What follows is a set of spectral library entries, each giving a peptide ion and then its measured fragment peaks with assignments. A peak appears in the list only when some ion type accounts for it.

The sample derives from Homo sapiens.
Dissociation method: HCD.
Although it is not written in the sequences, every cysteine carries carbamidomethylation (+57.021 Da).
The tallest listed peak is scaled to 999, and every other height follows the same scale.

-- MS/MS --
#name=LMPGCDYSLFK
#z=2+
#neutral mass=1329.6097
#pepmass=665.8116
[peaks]
120.081;366 immonium F / 127.087;76 int(PG-CO) / 129.102;243 y1-H2O / 130.086;193 y1-NH3 / 133.043;64 immonium C(cam) / 136.076;179 immonium Y /
147.113;380 y1 / 155.082;143 int(PG) / 201.123;76 int(SL) / 217.137;999 a2 / 245.132;135 b2 / 294.181;290 y2 /
315.112;216 int(PGC) / 407.265;94 y3 / 430.138;513 int(PGCD) / 439.131;44 int(CDY) / 494.297;204 y4 / 543.749;714 y9 2+ /
593.202;142 int(PGCDY) / 657.361;203 y5 / 680.234;186 int(PGCDYS) / 772.384;121 y6 / 932.417;187 y7 / 989.438;751 y8 /
1086.492;722 y9
Probability correct: 99%

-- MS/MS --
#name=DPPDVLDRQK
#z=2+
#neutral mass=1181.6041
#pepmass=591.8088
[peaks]
101.071;35 immonium Q / 129.102;153 y1-H2O / 130.086;79 y1-NH3 / 147.112;104 y1 / 185.092;649 a2 / 213.086;331 b2 /
258.143;43 y2-NH3 / 292.128;60 b3-H2O / 310.139;71 b3 / 312.154;45 int(PDV) / 425.165;34 b4 / 431.272;134 y3 /
476.762;40 y8-H2O 2+ / 485.768;443 y8 2+ / 524.233;37 b5 / 525.289;66 y9-H2O 2+ / 529.267;44 y4-NH3 / 534.294;999 y9 2+ /
546.298;102 y4 / 637.318;41 b6 / 659.381;194 y5 / 758.450;290 y6 / 856.455;32 y7-NH3 / 873.477;240 y7 /
952.520;43 y8-H2O / 953.511;83 y8-NH3 / 970.528;944 y8
Probability correct: 99%